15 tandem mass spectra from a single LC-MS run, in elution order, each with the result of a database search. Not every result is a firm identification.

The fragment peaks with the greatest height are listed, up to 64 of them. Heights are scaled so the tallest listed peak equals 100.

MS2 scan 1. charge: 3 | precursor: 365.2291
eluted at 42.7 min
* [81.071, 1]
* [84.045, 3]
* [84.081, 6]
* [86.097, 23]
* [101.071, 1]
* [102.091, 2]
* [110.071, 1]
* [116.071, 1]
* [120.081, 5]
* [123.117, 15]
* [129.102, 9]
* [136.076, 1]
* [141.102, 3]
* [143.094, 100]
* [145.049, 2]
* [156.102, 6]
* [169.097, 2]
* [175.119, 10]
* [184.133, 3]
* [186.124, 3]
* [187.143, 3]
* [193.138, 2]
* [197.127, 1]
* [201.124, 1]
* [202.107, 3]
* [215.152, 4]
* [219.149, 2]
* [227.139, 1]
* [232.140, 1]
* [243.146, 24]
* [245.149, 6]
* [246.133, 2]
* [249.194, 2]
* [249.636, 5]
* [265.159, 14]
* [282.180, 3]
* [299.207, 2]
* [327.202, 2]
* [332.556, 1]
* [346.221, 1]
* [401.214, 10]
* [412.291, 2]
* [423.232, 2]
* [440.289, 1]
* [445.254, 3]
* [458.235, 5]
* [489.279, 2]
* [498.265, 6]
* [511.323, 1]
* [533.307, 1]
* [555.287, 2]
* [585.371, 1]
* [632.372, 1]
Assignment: [+57.0215]-IKIIAPPER (prob. 60%) or IK[+57.0215]IIAPPER (prob. 10%) or something unlisted (prob. 30%)
What each peak is, taking the likeliest candidate:
E-18 immonium	84.045
K-17 immonium	84.081
L/I immonium	86.097
b2-18^2	141.102
y1	175.119
y4^2	249.636
b2-17	282.180
b2	299.207
y3	401.214
b3	412.291
y4	498.265

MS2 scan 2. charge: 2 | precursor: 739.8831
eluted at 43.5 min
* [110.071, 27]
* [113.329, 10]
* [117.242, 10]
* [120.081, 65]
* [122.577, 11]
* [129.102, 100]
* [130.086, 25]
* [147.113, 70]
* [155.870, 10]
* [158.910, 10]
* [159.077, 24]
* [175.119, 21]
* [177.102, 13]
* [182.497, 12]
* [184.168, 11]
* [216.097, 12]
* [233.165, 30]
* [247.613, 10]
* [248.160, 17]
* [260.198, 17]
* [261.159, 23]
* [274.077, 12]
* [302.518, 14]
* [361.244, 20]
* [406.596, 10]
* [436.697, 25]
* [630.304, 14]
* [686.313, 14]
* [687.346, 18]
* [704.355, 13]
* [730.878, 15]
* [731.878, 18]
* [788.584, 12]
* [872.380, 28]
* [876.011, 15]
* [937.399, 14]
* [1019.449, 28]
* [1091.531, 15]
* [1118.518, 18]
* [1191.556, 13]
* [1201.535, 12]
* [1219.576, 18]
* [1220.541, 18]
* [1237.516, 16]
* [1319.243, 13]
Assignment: RTNAENE[+57.0215]FVTIK (prob. 45%) or [+57.0215]-RTNAENEFVTIK (prob. 20%) or RTNAE[+57.0215]NEFVTIK (prob. 10%) or something unlisted (prob. 25%)
What each peak is, taking the likeliest candidate:
F immonium	120.081
y1-18	129.102
y1-17	130.086
y1	147.113
y2	260.198
y3	361.244
b7^2	436.697
b6	686.313
parent-18^2	730.878
b7	872.380
b8	1019.449
b9	1118.518
b10	1219.576

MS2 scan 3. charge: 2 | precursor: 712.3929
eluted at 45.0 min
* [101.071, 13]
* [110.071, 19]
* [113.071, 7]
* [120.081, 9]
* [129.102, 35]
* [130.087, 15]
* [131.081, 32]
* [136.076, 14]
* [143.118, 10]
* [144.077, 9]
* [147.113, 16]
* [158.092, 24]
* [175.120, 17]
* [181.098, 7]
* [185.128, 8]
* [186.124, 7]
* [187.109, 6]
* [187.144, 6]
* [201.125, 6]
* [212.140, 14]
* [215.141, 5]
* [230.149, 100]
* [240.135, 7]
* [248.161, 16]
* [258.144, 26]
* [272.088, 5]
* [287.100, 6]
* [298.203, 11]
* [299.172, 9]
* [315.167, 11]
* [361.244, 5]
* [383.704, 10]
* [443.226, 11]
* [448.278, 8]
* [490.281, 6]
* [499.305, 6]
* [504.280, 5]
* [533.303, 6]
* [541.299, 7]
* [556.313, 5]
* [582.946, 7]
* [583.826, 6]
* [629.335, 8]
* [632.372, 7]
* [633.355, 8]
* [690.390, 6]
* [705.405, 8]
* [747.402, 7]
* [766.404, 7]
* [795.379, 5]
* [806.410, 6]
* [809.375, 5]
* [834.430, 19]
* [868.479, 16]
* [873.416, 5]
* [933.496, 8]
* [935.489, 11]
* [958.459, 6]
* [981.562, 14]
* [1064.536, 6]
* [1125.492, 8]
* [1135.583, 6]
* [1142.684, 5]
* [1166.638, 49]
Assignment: [+57.0215]-TVGQLYKESLTK (prob. 85%) or something unlisted (prob. 15%)
Modified residues: carbamidomethylation on the N-terminus
Calculated monoisotopic mass: 1422.7718 Da
Cleavages seen: 9 of 11
From protein: Myosin-10 (Myh10, Q61879)
Protein positions: 652-663
What each peak is:
Q immonium	101.071
y1-18	129.102
y1-17	130.087
a1	131.081
Y immonium	136.076
y1	147.113
int(LT-28)	187.144
int(SL)	201.125
int(LT)	215.141
a2	230.149
b2-18	240.135
y2	248.161
b2	258.144
int(GQL)	299.172
b3	315.167
y3	361.244
b4	443.226
y4	448.278
b5	556.313
y10^2	583.826
y11^2	633.355
y7	868.479
y8	981.562
y10	1166.638

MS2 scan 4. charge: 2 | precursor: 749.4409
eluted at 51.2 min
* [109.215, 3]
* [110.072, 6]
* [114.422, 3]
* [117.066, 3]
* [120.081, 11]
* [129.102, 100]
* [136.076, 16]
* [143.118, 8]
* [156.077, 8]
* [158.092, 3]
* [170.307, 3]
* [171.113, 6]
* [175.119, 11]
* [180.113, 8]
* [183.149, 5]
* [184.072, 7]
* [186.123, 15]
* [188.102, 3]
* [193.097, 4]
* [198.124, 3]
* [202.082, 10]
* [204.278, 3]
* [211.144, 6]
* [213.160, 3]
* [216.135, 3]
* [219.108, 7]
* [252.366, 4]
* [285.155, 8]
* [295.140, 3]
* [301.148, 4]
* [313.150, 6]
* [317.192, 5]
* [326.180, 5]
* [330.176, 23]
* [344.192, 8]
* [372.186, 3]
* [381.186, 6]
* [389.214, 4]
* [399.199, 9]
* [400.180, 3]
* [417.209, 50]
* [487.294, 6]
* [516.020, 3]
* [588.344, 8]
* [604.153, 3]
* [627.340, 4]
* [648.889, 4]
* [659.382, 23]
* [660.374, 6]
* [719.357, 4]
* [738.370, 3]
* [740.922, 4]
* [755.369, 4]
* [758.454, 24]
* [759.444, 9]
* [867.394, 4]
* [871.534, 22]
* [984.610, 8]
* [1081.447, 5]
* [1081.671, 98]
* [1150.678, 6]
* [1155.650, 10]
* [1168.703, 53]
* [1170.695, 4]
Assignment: [+57.0215]-SGKSPILVATAVAAR (prob. 75%) or something unlisted (prob. 25%)
What each peak is:
a1	117.066
int(VA-28)	143.118
y1-17	158.092
int(VA)	171.113
y1	175.119
int(PI-28)	183.149
b2-18	184.072
int(GK)	186.123
int(KS-18)	198.124
b2	202.082
int(PI)	211.144
int(LV)	213.160
int(KS)	216.135
b3-17	313.150
y3	317.192
b3	330.176
a4	389.214
b4-18	399.199
b4-17	400.180
b4	417.209
y5	487.294
y6	588.344
b6	627.340
y7	659.382
parent-17^2	740.922
y8	758.454
y9	871.534
y10	984.610
y11	1081.671
y12	1168.703

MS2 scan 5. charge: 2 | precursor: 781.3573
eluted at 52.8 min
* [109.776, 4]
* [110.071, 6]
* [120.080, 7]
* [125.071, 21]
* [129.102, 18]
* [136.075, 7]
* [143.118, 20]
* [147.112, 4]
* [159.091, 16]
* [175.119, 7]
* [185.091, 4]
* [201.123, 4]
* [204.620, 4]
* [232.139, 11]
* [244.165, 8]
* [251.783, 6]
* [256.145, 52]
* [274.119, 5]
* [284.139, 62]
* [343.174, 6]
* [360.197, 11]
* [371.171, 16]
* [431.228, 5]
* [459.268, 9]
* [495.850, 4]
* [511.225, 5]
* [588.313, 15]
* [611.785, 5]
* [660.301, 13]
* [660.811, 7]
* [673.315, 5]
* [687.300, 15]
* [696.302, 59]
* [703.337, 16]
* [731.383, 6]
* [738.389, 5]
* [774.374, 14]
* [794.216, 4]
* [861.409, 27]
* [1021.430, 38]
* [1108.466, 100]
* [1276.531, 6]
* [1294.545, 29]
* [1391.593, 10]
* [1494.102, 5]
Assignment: unassigned

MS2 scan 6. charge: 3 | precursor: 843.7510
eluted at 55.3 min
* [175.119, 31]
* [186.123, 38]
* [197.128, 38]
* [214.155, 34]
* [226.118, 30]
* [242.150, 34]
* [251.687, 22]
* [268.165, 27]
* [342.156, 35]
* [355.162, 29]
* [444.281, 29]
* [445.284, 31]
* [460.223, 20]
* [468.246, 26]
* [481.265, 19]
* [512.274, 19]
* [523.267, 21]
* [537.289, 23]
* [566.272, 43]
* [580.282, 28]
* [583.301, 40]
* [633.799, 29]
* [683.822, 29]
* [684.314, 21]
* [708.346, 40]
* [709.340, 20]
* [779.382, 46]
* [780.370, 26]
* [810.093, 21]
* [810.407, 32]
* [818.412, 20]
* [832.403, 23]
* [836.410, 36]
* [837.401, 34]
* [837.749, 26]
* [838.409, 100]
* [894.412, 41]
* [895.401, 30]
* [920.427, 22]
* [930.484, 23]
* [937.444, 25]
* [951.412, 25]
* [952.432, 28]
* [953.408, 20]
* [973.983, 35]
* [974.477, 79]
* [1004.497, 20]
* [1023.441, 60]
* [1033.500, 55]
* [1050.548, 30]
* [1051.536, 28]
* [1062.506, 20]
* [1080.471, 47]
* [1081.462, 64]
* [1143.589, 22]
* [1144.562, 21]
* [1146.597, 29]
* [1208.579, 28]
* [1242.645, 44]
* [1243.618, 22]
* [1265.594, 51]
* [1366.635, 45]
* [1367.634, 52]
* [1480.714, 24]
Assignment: QLFHPEQLITGK[+114.0317]EDAANNYAR (prob. 35%) or something unlisted (prob. 65%)
What each peak is:
y1	175.119
a2	214.155
b2	242.150
int(PEQ)	355.162
int(PEQL)	468.246
y4	523.267
y6	708.346
y7	779.382
b13^2	818.412
parent-18^3	837.749
y8	894.412
y9	1023.441
y18-17^2	1062.506
y19^2	1144.562
y10	1265.594

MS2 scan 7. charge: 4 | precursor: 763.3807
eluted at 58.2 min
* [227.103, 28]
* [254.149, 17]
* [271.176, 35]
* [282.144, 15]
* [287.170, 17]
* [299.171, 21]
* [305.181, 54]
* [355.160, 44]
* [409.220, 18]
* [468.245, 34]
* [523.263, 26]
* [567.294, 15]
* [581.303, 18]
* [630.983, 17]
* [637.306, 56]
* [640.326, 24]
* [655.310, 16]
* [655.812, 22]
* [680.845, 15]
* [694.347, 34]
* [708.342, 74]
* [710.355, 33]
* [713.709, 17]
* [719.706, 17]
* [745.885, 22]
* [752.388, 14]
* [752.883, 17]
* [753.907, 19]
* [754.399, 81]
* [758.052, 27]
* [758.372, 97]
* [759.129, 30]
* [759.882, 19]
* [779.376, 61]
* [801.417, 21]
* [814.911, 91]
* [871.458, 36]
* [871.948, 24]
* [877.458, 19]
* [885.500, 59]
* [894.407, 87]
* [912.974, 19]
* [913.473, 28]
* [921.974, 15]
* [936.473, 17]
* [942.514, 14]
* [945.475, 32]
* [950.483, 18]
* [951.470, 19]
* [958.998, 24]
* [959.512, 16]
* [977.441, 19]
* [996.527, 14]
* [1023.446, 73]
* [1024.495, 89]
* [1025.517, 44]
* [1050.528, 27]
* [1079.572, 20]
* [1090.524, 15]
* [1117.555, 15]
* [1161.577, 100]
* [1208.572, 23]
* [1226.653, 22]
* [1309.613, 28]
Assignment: [+57.0215]-TGTYRQLFHPEQLITGKEDAANNYAR (prob. 30%) or TGTYRQLFH[+57.0215]PEQLITGKEDAANNYAR (prob. 10%) or something unlisted (prob. 60%)
What each peak is, taking the likeliest candidate:
int(PE)	227.103
int(TGK)	287.170
int(PEQ)	355.160
y3	409.220
int(PEQL)	468.245
y4	523.263
b9^2	581.303
y5	637.306
y12^2	655.310
y12^2 iso1	655.812
b11^2	694.347
y6	708.342
b18^3	719.706
b19^3	758.052
b12^2	758.372
parent-17^4	759.129
y14-17^2	759.882
y7	779.376
b13^2	814.911
b14^2	871.458
b7	877.458
y8	894.407
b15-18^2	912.974
b15-17^2	913.473
b15^2	921.974
y17-18^2	936.473
y17^2	945.475
b16^2	950.483
y9	1023.446
b9	1161.577
y11	1208.572
y12	1309.613

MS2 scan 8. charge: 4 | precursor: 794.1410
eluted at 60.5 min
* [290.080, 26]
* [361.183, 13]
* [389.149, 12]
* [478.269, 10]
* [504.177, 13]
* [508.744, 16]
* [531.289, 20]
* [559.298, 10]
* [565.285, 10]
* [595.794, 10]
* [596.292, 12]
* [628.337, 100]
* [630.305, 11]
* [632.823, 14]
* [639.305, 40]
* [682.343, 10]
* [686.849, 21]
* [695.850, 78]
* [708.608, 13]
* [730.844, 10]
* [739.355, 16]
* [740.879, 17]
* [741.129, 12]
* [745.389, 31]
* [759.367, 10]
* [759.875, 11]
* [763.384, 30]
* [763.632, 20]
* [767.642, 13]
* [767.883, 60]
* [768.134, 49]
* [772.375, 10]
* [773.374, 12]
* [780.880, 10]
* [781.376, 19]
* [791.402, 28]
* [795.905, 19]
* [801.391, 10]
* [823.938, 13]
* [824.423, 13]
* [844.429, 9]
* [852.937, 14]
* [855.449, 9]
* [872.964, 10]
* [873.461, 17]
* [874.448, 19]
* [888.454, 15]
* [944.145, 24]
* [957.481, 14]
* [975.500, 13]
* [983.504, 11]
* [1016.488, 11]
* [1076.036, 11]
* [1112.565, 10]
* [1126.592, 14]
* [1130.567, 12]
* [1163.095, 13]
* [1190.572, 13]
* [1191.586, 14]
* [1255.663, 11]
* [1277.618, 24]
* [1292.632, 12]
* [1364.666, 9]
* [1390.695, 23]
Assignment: not identified

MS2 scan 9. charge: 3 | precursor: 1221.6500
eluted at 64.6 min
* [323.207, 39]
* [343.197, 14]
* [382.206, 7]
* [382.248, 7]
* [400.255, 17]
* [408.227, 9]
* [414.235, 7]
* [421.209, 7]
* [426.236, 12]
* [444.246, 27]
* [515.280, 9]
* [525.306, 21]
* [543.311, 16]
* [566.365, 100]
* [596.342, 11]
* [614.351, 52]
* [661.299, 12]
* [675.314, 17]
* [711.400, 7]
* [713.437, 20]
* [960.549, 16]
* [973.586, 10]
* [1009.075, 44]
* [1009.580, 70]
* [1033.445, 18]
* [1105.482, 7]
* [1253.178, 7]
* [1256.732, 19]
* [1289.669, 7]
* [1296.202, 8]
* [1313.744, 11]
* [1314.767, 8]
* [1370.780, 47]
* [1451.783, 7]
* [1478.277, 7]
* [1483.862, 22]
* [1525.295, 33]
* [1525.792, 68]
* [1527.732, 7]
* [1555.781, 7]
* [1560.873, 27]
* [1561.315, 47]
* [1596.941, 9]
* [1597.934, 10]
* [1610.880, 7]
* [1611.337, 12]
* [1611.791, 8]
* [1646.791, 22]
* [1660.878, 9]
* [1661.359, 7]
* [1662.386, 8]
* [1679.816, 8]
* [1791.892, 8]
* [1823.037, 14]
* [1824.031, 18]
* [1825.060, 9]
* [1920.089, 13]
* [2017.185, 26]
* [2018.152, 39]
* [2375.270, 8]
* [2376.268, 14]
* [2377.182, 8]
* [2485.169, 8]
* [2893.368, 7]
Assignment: VDKTVAPSTC[+57.0215]SK[+14.0157]PTC[+57.0215]PPPELLGGPSVFIFPPKPK (prob. 85%) or something unlisted (prob. 15%)
Modified residues: carbamidomethylation on C10, methylation on K12 and carbamidomethylation on C15
Calculated monoisotopic mass: 3661.9252 Da
Cleavages seen: 17 of 33
What each peak is:
int(PPK)	323.207
b3	343.197
int(KTVA)	400.255
int(FIF)	408.227
int(PPPE)	421.209
b4-18	426.236
b4	444.246
b5-18	525.306
b5	543.311
y5	566.365
b6-18	596.342
b6	614.351
int(PSTC[+57.0215]SK[+14.0157])	675.314
b7	711.400
y6	713.437
y18^2	960.549
y8	973.586
y19^2	1009.075
y19^2 iso1	1009.580
y11	1256.732
y12	1313.744
y13	1370.780
y14	1483.862
y28^2	1525.295
y28^2 iso1	1525.792
y15	1596.941
y15 iso1	1597.934
b15	1646.791
y31^2	1660.878
y17	1823.037
y17 iso1	1824.031
y18	1920.089
y22	2375.270
y22 iso1	2376.268

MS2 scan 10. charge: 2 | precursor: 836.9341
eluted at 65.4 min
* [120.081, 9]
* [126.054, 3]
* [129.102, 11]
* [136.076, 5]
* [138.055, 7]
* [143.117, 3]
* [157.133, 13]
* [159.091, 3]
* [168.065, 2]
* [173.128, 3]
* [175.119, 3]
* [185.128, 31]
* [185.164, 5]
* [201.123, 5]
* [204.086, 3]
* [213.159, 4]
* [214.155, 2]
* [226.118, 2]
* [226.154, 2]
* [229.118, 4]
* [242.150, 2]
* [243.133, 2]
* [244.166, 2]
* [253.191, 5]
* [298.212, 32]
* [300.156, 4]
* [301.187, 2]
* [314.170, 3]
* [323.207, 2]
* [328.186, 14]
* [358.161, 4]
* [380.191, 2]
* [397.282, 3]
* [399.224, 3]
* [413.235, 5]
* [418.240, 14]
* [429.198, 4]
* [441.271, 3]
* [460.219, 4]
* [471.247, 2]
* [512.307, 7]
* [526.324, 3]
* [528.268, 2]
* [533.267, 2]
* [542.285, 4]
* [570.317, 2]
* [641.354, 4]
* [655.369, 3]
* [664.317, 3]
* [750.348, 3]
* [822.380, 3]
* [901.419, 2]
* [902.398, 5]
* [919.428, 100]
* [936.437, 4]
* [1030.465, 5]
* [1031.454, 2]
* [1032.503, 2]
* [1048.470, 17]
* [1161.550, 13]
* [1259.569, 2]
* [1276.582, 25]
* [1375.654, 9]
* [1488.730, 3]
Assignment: no confident match

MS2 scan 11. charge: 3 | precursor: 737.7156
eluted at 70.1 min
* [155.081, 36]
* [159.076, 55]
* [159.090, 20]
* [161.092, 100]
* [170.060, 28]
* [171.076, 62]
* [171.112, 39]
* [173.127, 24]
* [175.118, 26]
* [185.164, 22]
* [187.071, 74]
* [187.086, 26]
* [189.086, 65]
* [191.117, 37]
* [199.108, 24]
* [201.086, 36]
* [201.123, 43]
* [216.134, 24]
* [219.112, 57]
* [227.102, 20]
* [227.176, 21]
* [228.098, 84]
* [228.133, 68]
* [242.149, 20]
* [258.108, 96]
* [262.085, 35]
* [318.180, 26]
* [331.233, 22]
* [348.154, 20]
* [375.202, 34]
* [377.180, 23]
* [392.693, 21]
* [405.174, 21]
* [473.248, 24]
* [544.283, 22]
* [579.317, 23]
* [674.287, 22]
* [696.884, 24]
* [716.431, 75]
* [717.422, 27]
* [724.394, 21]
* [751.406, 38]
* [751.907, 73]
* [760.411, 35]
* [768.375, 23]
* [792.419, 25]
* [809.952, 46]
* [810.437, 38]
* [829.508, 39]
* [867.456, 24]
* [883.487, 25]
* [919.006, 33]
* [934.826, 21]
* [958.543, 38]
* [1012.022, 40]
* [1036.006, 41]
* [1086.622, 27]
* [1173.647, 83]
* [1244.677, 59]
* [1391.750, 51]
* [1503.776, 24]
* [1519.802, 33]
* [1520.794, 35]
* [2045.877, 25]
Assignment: STGEAFVQFASQEIAE[+57.0215]KALK (prob. 50%) or STGEAFVQFASQEIAEK[+57.0215]ALK (prob. 20%) or something unlisted (prob. 30%)
What each peak is, taking the likeliest candidate:
int(TG)	159.076
a2	161.092
b2-18	171.076
int(GE)	187.071
b2	189.086
int(AF-28)	191.117
int(EA)	201.086
int(AF)	219.112
b3-18	228.098
int(VQ)	228.133
int(QE)	258.108
int(AFV)	318.180
y3	331.233
int(EAF)	348.154
int(FVQ)	375.202
int(GEAF)	405.174
y6	716.431
y13-18^2	751.406
y13-17^2	751.907
y13^2	760.411
y14^2	809.952
y7	829.508
y15^2	883.487
y16^2	919.006
y8	958.543
y18^2	1012.022
y9	1086.622
y10	1173.647
y11	1244.677
y12	1391.750
y13	1519.802
y13 iso1	1520.794

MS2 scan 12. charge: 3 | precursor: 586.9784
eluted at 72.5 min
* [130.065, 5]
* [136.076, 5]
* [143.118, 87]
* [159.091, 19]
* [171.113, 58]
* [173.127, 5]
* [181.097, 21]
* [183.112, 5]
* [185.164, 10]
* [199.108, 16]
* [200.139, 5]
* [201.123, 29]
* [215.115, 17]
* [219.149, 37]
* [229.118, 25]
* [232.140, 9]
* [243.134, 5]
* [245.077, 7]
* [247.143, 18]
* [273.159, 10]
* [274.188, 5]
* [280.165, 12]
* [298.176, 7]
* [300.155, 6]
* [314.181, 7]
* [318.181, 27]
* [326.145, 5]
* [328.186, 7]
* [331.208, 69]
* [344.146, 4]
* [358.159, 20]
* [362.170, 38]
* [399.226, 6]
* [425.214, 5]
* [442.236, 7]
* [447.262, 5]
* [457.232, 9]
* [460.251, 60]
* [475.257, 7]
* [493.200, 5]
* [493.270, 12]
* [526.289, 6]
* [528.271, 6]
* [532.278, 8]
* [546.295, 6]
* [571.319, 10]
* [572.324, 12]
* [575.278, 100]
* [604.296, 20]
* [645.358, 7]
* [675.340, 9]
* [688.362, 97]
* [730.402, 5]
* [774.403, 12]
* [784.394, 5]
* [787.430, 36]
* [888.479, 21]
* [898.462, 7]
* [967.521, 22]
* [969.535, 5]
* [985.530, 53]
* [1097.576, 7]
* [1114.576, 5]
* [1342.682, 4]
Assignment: not identified

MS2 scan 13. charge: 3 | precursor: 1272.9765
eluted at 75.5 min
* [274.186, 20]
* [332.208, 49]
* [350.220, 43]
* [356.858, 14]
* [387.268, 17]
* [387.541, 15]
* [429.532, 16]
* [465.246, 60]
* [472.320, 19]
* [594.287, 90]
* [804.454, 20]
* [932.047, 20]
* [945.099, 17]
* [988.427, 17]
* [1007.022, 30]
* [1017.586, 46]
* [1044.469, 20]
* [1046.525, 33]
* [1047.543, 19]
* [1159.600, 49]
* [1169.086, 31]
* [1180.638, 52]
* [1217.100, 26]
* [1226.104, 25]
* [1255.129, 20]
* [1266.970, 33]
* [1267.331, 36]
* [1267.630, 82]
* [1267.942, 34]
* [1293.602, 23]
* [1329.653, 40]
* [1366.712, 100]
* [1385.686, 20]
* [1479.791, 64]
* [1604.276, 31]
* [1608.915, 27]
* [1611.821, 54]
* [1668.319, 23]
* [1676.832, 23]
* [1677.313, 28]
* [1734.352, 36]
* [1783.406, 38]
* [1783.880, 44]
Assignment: HLVDEPQNLIKQNC[+57.0215]DQ[+0.9840]FEKLGEYGFQNALIVR (prob. 45%) or HLVDEPQNLIKQN[+0.9840]C[+57.0215]DQFEKLGEYGFQNALIVR (prob. 30%) or HLVDEPQNLIKQ[+0.9840]NC[+57.0215]DQFEKLGEYGFQNALIVR (prob. 5%) or something unlisted (prob. 20%)
What each peak is, taking the likeliest candidate:
y2	274.186
b3-18	332.208
b3	350.220
y3	387.268
b4	465.246
b5	594.287
y14^2	804.454
y17^2	1007.022
y9	1017.586
b9	1046.525
b10	1159.600
y10	1180.638
b20-18^2	1217.100
b20^2	1226.104
parent-18^3	1266.970
y22^2	1329.653
y12	1366.712
y13	1479.791
y28-17^2	1668.319
y28^2	1676.832
y29^2	1734.352
y30^2	1783.880

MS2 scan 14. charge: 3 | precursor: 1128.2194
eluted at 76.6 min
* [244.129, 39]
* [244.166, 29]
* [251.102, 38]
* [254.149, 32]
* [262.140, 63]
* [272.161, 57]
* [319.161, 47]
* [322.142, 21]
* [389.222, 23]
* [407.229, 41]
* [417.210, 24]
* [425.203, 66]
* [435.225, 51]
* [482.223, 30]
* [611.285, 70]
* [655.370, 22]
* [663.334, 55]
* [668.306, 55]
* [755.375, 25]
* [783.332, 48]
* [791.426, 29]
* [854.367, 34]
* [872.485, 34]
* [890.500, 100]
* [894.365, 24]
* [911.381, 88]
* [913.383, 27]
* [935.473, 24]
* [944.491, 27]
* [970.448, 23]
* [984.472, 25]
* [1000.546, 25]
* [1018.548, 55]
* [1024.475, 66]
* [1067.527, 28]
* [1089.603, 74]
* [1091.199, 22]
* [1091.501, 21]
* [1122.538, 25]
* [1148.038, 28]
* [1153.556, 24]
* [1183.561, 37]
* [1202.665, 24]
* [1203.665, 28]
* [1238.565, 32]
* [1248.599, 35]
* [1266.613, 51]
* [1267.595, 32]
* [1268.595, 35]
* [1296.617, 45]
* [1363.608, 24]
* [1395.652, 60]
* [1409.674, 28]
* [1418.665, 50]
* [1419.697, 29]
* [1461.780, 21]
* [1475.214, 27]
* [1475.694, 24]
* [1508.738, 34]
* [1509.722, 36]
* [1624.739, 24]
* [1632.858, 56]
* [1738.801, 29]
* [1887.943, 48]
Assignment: LASYLDKVQALEEANNDLENKIQD[+57.0215]WYDK (prob. 60%) or LASYLDKVQALEEANNDLENKIQDWYD[+57.0215]K (prob. 15%) or something unlisted (prob. 25%)
What each peak is, taking the likeliest candidate:
y2-18	244.129
a3	244.166
int(SY)	251.102
b3-18	254.149
y2	262.140
b3	272.161
int(ASY)	322.142
a4	407.229
b4-18	417.210
y3	425.203
b4	435.225
y4	611.285
b6	663.334
y5	783.332
b7	791.426
b8-18	872.485
b8	890.500
y6-17	894.365
y6	911.381
b9-18	1000.546
b9	1018.548
y7	1024.475
b10	1089.603
parent-17^3	1122.538
b11	1202.665
b11 iso1	1203.665
y20-17^2	1238.565
y9-18	1248.599
y9	1266.613
y21^2	1296.617
y10	1395.652
y23-17^2	1409.674
y11	1508.738

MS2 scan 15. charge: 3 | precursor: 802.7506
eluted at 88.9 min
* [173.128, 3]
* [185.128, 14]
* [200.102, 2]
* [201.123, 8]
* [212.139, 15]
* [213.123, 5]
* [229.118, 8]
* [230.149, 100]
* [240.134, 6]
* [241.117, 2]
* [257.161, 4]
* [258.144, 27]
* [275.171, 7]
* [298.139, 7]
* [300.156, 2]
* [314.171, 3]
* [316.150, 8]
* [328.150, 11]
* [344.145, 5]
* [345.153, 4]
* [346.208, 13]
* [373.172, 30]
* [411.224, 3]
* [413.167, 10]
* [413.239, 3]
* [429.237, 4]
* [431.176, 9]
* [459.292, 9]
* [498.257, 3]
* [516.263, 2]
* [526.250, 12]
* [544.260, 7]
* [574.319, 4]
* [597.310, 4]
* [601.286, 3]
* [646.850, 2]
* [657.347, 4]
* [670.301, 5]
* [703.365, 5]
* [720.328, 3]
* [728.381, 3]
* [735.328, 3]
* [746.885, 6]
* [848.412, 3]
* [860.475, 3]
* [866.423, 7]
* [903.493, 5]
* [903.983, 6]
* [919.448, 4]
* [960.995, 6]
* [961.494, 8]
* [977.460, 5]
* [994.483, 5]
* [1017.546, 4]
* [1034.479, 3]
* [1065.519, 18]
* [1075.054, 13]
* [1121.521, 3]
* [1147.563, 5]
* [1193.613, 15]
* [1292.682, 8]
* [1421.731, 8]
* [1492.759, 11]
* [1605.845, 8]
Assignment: [+57.0215]-SLDLDSIIAEVKAQYEDIAQK (prob. 60%) or something unlisted (prob. 40%)
What each peak is:
int(SI-28)	173.128
int(IA)	185.128
int(AQ)	200.102
int(SI)	201.123
int(LD)	229.118
y4^2	230.149
b2-18	240.134
y2-18	257.161
b2	258.144
y2	275.171
int(LDS-18)	298.139
int(AEV)	300.156
int(IAE)	314.171
int(LDS)	316.150
int(DLD)	344.145
y3	346.208
b3	373.172
int(IAEV)	413.239
int(LDSI)	429.237
int(DLDS)	431.176
y4	459.292
y5	574.319
y10^2	597.310
b5	601.286
y11^2	646.850
b6-18	670.301
y6	703.365
y13^2	746.885
y7-18	848.412
y7	866.423
y16^2	903.493
y17^2	960.995
y17^2 iso1	961.494
y8-17	977.460
y8	994.483
y18^2	1017.546
y9	1065.519
y19^2	1075.054
y10	1193.613
y11	1292.682
y12	1421.731
y13	1492.759
y14	1605.845

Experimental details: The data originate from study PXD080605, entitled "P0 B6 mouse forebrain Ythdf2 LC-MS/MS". Sample from Mus musculus. Sample details: strain: C57BL/6; material: forebrain; time: postnatal day 0; genotype: wild type; treatment: Ythdf2 antibody pull-down; extract: co-immunoprecipitation, in-gel digest. Enzyme: trypsin. Measured on Q Exactive Plus (HCD).